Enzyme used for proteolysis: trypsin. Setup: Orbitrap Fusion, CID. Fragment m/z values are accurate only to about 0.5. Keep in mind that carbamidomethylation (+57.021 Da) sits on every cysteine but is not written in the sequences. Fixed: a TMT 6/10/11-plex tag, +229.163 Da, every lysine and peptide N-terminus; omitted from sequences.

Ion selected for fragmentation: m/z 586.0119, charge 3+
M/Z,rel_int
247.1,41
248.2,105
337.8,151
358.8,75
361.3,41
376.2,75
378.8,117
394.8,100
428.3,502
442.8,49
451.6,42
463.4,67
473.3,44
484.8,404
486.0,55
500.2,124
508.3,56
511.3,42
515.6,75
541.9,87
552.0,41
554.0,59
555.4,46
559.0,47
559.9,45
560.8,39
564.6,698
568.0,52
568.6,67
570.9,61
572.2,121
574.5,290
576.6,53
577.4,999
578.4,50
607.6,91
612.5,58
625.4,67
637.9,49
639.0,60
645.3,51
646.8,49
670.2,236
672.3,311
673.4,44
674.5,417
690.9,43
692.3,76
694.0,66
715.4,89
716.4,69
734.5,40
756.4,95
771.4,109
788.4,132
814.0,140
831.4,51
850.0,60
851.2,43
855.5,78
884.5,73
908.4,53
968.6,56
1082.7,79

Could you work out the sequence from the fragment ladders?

The precursor at m/z 586.0119, charge 3+, has a neutral mass of 1755.014 Da.

y series, reading in from the C-terminus, initial value water plus a proton (19.018):
y1 376.2: +357.2 = K(+229.16)
y2 463.4: +87.2 = S
y3 577.4: +114.0 = N
y4 674.5: +97.1 = P
y5 788.4: +113.9 = N
From the end of the y ladder to the whole peptide (MH+): 967.6 = residues not identified by this step

b fragments, read from the N-terminus, starting with one proton (1.007):
b? 625.4: +624.4 = residues not identified by this step
b? 756.4: +131.0 = M
b? 855.5: +99.1 = V
b? 968.6: +113.1 = L/I
b? 1082.7: +114.1 = N

Result: {624.4}MVLNPNSK, incomplete where a mass is shown. Leu and Ile weigh the same, so both are written L.

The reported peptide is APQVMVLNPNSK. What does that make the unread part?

The gap of 624.4 is (tmt)-APQV, calculated 624.380.
The peptide's calculated mass is 1755.012 Da.

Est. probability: 99%
Explained peaks:
376.2: y1
463.4: y2
577.4: y3
674.5: y4
337.8: y4(2+)
788.4: y5
394.8: y5(2+)
625.4: b4
756.4: b5
378.8: b5(2+)
855.5: b6
428.3: b6(2+)
968.6: b7
484.8: b7(2+)
1082.7: b8
541.9: b8(2+)
690.9: b11(2+)
771.4: y5-17
508.3: b3-18
578.4: y3 M+1